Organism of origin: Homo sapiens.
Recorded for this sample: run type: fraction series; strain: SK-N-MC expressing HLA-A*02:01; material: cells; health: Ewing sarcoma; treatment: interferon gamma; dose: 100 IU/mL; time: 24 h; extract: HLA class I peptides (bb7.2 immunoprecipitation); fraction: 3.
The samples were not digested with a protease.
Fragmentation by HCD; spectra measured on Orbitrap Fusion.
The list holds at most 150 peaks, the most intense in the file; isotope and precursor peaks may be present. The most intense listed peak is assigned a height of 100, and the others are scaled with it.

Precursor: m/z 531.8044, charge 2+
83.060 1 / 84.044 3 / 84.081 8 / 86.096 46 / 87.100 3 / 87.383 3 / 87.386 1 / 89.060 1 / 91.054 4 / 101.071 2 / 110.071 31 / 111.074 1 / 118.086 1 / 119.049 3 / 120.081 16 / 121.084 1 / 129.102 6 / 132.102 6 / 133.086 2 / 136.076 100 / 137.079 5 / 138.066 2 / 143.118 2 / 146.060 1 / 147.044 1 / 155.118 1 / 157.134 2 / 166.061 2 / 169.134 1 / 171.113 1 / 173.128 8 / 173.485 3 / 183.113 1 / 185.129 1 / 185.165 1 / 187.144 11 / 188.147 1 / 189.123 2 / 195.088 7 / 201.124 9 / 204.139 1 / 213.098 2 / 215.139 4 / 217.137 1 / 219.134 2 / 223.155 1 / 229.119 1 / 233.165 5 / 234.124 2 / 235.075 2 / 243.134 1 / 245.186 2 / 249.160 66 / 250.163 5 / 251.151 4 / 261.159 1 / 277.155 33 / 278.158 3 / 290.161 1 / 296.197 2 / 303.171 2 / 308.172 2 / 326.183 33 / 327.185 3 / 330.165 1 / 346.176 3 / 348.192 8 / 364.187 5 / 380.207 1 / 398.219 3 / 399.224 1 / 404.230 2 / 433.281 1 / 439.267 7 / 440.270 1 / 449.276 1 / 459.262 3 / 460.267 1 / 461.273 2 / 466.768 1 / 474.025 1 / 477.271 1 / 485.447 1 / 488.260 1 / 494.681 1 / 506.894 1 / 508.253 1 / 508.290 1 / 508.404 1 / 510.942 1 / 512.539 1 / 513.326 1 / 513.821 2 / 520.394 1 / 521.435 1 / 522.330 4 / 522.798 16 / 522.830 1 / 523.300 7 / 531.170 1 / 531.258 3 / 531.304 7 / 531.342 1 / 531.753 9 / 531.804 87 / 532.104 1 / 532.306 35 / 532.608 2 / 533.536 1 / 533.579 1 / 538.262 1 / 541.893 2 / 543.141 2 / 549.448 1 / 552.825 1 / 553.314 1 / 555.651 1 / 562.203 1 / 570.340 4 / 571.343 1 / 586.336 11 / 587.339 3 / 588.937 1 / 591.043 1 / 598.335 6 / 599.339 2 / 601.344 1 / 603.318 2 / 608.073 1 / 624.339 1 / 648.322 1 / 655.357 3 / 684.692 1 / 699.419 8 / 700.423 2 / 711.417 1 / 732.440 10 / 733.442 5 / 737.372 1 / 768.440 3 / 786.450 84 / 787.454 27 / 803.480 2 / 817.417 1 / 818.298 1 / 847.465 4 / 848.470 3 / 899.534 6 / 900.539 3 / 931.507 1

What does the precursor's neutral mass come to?
1061.594 Da, calculated as (m/z − 1.00728) × 2.

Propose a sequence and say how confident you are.
YLSLFIHGL (99%)

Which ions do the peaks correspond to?
86.10 imm(L/I)
87.10 imm(L/I) iso1
110.07 imm(H)
111.07 imm(H) iso1
120.08 imm(F)
121.08 imm(F) iso1
132.10 y1
136.08 imm(Y)
137.08 imm(Y) iso1
171.11 y2-18
173.13 internal LS-28
183.11 internal LS-18
189.12 y2
195.09 internal HG
201.12 internal LS
223.16 internal IH-28
233.17 internal LF-28
249.16 a2
250.16 a2 iso1
251.15 internal IH
261.16 internal LF
277.16 b2
278.16 b2 iso1
308.17 y3-18
326.18 y3
327.19 y3 iso1
346.18 b3-18
348.19 internal SLF
364.19 b3
398.22 internal FIH
399.22 internal FIH iso1
439.27 y4
440.27 y4 iso1
449.28 a4
459.26 b4-18
460.27 b4-18 iso1
461.27 internal LSLF
477.27 b4
522.80 precursor-18^2
523.30 precursor-18^2 iso1
531.80 precursor^2
532.31 precursor^2 iso1
586.34 y5
587.34 y5 iso1
624.34 b5
699.42 y6
700.42 y6 iso1
768.44 y7-18
786.45 y7
787.45 y7 iso1
899.53 y8
900.54 y8 iso1
931.51 b8
Likely also present: TLDPRSFLL, 2+, precursor 531.30. Ions: b2 215.14, y2 245.19, b3 330.17, y6 732.44, b7 817.42, y7 847.47